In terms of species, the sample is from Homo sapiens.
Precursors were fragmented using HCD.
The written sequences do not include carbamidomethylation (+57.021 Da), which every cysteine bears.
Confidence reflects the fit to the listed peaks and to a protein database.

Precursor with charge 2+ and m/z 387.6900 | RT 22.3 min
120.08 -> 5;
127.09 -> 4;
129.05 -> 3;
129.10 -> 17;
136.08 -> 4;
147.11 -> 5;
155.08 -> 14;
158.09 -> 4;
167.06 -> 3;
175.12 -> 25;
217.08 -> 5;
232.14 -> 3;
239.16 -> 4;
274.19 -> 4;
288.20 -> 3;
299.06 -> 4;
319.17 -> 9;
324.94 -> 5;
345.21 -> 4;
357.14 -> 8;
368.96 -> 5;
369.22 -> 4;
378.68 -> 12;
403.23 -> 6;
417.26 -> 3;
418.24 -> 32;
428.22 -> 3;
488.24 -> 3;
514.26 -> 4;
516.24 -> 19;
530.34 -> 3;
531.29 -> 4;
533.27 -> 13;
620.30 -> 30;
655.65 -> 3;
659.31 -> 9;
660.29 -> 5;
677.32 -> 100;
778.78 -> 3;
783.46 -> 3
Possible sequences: {"PGSDVSGR": "almost certain"}
Modified residues: none | Formula: C30H51N11O13 | Theoretical neutral mass: 773.3668 Da | Precursor error: -1.7 ppm | Explained intensity: 72%
Peak identities:
mz,ion
677.32,y_7
418.24,y_4
620.30,y_6
175.12,y_1
516.24,y_5-NH3
155.08,b_2
533.27,y_5
378.68,precursor-H2O++
319.17,y_3
659.31,y_7-H2O
357.14,b_4
660.29,y_7-NH3
127.09,a_2
158.09,y_1-NH3
232.14,y_2